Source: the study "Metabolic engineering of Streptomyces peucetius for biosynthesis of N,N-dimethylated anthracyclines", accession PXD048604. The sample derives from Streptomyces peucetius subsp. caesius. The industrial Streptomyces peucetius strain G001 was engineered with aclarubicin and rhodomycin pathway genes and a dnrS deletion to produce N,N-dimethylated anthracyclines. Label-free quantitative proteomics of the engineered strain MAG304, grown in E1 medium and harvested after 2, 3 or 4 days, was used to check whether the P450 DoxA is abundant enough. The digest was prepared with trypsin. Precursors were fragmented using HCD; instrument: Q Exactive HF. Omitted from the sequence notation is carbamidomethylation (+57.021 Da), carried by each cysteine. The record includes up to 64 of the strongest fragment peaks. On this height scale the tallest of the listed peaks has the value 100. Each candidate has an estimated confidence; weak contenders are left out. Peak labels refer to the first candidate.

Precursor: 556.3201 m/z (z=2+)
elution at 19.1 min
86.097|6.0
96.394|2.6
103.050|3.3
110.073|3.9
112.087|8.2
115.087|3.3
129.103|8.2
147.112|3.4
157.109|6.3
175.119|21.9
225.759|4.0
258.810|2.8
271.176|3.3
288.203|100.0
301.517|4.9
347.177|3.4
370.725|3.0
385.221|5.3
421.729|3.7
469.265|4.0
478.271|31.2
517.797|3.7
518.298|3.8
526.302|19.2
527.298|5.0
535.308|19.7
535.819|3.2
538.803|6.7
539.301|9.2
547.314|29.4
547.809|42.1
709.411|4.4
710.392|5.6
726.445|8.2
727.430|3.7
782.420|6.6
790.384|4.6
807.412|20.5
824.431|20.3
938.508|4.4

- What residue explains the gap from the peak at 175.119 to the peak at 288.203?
  The two peaks differ by 113.084; this matches leucine or isoleucine (L/I), residue mass 113.084.

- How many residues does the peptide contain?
  It contains 9 residues.

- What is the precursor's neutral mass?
  With 1.00728 as the proton mass, (m/z − 1.00728) × 2 = 1110.626 Da.

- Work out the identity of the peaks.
  175.119 -> y1, 288.203 -> y2, 727.430 -> y6, 478.271 -> y8^2, 385.221 -> b3, 709.411 -> b6, 824.431 -> b7, 469.265 -> b8^2, 157.109 -> y1-18, 271.176 -> y2-17, 710.392 -> y6-17, 938.508 -> y8-17, 807.412 -> b7-17, 547.314 -> precursor-18^2, 547.809 -> precursor-17^2, 86.097 -> imm L/I, 112.087 -> imm R-17

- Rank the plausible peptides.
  {"RVERPADLR": 0.98}

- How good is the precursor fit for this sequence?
  Expected m/z 556.3202; deviation -0.1 ppm.